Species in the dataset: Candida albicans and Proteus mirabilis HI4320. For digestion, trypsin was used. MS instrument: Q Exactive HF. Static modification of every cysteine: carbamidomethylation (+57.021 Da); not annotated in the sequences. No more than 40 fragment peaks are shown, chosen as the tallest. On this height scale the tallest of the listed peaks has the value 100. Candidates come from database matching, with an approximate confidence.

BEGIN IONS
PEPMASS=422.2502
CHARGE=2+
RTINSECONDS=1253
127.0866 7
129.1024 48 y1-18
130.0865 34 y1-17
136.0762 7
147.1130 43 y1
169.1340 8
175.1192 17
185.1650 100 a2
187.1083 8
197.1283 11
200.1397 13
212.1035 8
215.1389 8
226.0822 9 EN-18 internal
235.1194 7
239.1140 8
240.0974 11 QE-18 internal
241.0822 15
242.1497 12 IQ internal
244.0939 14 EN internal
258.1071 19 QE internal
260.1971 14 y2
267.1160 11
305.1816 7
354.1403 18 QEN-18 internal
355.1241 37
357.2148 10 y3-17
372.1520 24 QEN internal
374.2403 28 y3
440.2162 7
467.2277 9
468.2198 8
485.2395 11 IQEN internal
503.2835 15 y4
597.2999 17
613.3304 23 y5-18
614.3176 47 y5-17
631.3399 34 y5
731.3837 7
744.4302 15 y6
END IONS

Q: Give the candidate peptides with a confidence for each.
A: VIQENLK
Certainty: 0.99
Other candidates: none in contention